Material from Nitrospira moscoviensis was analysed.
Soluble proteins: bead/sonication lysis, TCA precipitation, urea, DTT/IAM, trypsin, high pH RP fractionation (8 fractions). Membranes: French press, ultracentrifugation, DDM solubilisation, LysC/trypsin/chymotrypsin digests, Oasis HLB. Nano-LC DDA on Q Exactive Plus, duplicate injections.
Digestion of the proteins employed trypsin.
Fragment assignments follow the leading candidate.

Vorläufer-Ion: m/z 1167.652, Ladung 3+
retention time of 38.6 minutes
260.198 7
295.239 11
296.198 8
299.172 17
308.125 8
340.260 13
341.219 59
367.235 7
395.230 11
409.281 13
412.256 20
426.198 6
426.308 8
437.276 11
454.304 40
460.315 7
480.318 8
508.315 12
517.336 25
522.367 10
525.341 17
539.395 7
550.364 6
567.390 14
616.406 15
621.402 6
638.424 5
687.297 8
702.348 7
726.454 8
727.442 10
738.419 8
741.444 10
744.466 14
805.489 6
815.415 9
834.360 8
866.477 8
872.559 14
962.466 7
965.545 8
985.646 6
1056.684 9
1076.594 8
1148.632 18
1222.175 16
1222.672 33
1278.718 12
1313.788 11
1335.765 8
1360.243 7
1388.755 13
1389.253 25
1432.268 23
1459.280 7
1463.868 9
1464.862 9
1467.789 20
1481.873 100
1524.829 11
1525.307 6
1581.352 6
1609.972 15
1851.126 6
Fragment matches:
260.198 y2
460.315 y4
517.336 y5
616.406 y6
744.466 y7
872.559 y8
985.646 y9
1056.684 y10
1313.788 y13
1481.873 y15
741.444 y15++
1609.972 y16
805.489 y16++
1851.126 y18
1148.632 y23++
1222.175 y24++
1278.718 y25++
1360.243 y26++
1388.755 y27++
1432.268 y28++
1467.789 y29++
1581.352 y31++
340.260 b3
454.304 b4
567.390 b5
638.424 b6
726.454 y7-H2O
727.442 y7-NH3
1463.868 y15-H2O
1464.862 y15-NH3
1459.280 y29-NH3++
437.276 b4-NH3
550.364 b5-NH3
621.402 b6-NH3
426.308 a4
539.395 a5
299.172 NLA internal
308.125 SGY internal
341.219 LIN internal
412.256 INLA internal
426.198 PAGAE internal
1222.672 y24++ isotope
1389.253 y27++ isotope
Peptide call: LLINLASGYLFGSGEDQLKPAGAEALKQVGSILK (confidence 0.99)
Molecular formula: C159H262N40O48; Calculated monoisotopic mass: 3499.9290 Da; Bond coverage: 21 of 33; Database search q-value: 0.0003